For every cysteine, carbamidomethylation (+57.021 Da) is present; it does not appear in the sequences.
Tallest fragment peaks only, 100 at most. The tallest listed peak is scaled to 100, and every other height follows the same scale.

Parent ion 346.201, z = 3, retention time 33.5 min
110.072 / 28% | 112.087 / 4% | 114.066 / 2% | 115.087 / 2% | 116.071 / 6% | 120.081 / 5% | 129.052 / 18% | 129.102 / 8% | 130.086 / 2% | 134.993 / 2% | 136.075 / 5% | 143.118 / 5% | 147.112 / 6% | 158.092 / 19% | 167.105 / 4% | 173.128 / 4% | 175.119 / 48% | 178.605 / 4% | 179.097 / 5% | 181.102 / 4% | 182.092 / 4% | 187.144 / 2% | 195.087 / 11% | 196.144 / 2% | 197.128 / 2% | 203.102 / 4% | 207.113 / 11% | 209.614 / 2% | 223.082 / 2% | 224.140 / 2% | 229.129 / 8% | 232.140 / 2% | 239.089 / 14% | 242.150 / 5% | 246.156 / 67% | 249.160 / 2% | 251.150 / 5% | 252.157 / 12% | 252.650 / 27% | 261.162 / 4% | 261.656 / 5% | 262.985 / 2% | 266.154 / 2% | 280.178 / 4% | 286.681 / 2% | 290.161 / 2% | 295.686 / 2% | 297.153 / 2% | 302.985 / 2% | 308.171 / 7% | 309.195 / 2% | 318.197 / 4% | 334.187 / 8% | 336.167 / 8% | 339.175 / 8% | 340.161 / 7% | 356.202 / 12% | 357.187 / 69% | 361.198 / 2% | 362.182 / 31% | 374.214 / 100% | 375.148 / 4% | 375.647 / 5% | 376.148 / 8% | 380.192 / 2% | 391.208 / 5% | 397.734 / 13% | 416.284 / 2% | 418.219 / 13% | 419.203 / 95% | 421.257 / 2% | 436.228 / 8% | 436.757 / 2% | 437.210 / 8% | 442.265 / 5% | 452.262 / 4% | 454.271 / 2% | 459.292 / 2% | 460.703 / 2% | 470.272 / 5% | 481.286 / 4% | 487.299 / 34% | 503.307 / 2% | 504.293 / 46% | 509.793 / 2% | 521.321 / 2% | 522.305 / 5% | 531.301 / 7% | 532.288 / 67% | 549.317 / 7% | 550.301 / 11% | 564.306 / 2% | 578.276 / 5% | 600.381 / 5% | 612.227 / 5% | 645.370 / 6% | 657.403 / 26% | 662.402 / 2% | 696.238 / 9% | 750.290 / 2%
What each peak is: 175.119 (y1) | 246.156 (y2) | 374.214 (y3) | 487.299 (y4) | 600.381 (y5) | 657.403 (y6) | 397.734 (y7^2) | 242.150 (b2) | 436.228 (b4) | 549.317 (b5) | 662.402 (b6) | 158.092 (y1-NH3) | 229.129 (y2-NH3) | 356.202 (y3-H2O) | 357.187 (y3-NH3) | 179.097 (y3-NH3^2) | 470.272 (y4-NH3) | 224.140 (b2-H2O) | 361.198 (b3-H2O) | 362.182 (b3-NH3) | 181.102 (b3-H2O^2) | 418.219 (b4-H2O) | 419.203 (b4-NH3) | 209.614 (b4-H2O^2) | 531.301 (b5-H2O) | 532.288 (b5-NH3) | 266.154 (b5-H2O^2) | 645.370 (b6-NH3) | 521.321 (a5) | 195.087 (int(HG)) | 251.150 (int(LH)) | 308.171 (int(LHG)) | 421.257 (int(LHGL)) | 110.072 (imm H) | 112.087 (imm R-NH3)
Likeliest peptide: QLHGLLQAR selected as M+1
Probability: 55%
Alternative assignments: Q[Deamidated]LHGLLQAR [35%]
The 1 Da shift has two readings: isotope or deamidation.
Source protein: Multiple inositol polyphosphate phosphatase 1 (MINPP1, Q9UNW1)
Residues: 104-112
Organism: Homo sapiens
Observed mass: 1035.581 Da (M+1 peak)

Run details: The material is from Homo sapiens. Digest: trypsin. Fragmentation used: HCD.